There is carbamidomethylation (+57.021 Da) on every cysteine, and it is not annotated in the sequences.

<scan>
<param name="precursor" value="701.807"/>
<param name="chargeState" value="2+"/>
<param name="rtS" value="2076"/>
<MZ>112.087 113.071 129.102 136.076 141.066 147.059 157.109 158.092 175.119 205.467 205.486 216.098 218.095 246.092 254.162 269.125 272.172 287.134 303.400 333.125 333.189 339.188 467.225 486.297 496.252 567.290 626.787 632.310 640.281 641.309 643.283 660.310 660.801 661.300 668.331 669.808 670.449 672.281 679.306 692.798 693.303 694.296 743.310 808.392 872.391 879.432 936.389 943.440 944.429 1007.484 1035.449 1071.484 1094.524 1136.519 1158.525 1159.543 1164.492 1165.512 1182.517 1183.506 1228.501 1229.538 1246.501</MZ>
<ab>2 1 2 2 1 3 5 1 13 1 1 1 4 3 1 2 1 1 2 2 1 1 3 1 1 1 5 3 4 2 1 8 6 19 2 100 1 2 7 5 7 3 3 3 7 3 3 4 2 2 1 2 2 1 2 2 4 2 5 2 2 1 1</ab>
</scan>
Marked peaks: precursor-CH4SO++ at 669.808 | y1 at 175.119 | b5 at 660.310 | precursor-H2O++ iso1 at 693.303 | y5-CH4SO at 679.306 | b7-CH4SO at 872.391 | y1-H2O at 157.109 | precursor-H2O++ at 692.798 | b9-CH4SO at 1164.492 | y3 at 467.225 | y5 at 743.310 | b7 at 936.389 | immonium Y at 136.076 | b9 at 1228.501 | immonium R-NH3 at 112.087 | y9 at 1246.501 | y2-NH3 at 287.134 | b8-CH4SO at 1035.449 | b2 at 254.162 | b5-NH3 at 643.283 | y1-NH3 at 158.092
First choice: RPYQDM[+15.9949]EYER
Chance of being right: 99%
Mods: oxidation on M6
Molecular formula: C59H87N17O21S
Theoretical neutral mass: 1401.5983 Da
Explained intensity: 62%
Backbone bonds with an ion: 5 of 9
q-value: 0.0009
From protein: Isoform 5 of RNA-binding protein 10 (RBM10, P98175-5)
Protein positions: 61-70
Observed mass: 1401.599 Da

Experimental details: The biological source of the sample is Homo sapiens. The study examines how H3.3K27M oncohistones drive CREB5/ID1 expression to sustain stem-like states in diffuse intrinsic pontine glioma cells, and how CREB5 cooperates with BRG1. Flag-tag immunoprecipitation coupled with mass spectrometry was used to identify interaction partners of a Flag-tagged bait, compared with an empty-vector control. Recorded for this sample: material: anti-Flag immunoprecipitate from whole-cell lysate; extract: Flag affinity pull-down, SDS-PAGE gel bands. Protease used: trypsin. For these measurements the instrument was Q Exactive HF and fragmentation was done by HCD.